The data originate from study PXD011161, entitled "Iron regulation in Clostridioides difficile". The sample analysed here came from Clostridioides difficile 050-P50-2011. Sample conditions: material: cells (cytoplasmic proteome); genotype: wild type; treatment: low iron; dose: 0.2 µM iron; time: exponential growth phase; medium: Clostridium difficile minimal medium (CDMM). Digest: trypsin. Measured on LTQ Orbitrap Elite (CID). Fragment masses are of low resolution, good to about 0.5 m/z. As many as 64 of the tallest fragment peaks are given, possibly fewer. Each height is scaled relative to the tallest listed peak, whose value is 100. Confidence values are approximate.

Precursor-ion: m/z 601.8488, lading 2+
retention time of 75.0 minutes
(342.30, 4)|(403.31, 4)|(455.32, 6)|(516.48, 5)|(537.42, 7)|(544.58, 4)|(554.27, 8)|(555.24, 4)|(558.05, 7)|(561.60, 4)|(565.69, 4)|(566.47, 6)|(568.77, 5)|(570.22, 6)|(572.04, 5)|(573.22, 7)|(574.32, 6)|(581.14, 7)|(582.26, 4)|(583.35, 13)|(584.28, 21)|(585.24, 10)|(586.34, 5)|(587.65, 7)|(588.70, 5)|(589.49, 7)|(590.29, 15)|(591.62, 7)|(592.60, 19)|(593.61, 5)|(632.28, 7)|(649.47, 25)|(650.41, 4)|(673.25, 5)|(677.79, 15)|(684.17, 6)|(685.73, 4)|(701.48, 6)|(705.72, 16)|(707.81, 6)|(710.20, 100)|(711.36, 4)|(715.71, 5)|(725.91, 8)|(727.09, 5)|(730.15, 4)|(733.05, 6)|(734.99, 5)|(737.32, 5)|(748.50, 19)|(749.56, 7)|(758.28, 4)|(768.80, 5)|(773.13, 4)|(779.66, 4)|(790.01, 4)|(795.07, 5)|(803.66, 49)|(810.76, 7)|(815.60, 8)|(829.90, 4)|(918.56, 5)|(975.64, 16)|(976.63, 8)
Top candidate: NLGGLVFVDLR, 99%
Modifications: none | Precursor error: +0.9 ppm | Organism: Clostridioides difficile | Neutral mass: 1201.683 Da | Order taken from the database: N1-L2, D9-R11
Interpreted peaks:
403.31	y3
649.47	y5
748.50	y6
918.56	y8
975.64	y9
342.30	b4
455.32	b5
554.27	b6
701.48	b7
537.42	b6-17
555.24	b6 13C
650.41	y5 13C
749.56	y6 13C
976.63	y9 13C